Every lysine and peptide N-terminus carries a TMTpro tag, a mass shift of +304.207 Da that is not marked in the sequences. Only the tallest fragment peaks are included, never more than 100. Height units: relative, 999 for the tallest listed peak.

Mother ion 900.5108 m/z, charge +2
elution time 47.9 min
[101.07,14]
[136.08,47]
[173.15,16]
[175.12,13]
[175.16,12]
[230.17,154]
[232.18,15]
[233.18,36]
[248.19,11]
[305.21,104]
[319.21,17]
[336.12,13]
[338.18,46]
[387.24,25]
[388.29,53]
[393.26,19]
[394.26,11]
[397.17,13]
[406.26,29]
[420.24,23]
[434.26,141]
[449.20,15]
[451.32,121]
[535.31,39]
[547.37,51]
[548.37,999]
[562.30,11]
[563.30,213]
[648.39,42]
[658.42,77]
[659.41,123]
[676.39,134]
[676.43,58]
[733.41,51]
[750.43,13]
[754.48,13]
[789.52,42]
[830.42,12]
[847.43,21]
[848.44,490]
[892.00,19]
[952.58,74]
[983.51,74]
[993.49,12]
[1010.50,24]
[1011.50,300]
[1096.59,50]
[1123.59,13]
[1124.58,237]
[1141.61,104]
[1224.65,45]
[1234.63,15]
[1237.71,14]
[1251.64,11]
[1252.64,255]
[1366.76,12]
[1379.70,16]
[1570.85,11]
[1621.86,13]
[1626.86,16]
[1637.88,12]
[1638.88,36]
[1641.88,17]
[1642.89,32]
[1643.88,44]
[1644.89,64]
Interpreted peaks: {"y1": 451.32, "y2": 548.37, "y3": 676.43, "y4": 789.52, "y5": 952.58, "y8": 1237.71, "y9": 1366.76, "b1": 434.26, "b2": 563.30, "b3": 676.39, "b4": 733.41, "b5": 848.44, "b6": 1011.50, "b7": 1124.58, "b8": 1252.64, "y3-H2O": 658.42, "y3-NH3": 659.41, "b5-H2O": 830.42, "b6-H2O": 993.49, "b8-H2O": 1234.63, "a1": 406.26, "a2": 535.31, "a3": 648.39, "a6": 983.51, "a7": 1096.59, "a8": 1224.65, "parent-NH3++": 892.00, "int. GDY": 336.12, "int. LGDY": 449.20, "imm. Q": 101.07, "imm. Y": 136.08, "intact tag": 305.21}
First choice: EELGDYLQPK
Match confidence: 0.99
Mods: only the fixed ones; Chemical formula: C69[13C]14H132N14[15N]4O25; Calculated monoisotopic mass: 1798.9962 Da; Bonds covered: 9 of 9; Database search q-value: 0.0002; From protein: Large ribosomal subunit protein mL46 (Mrpl46, Q9EQI8); Residues: 256-265; Taxon: Mus musculus; Residues the ladder does not order: none

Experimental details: Organism: Mus musculus. Peptides were produced with trypsin as the protease. The mass spectrometer used was Q Exactive HF, with HCD as the fragmentation method.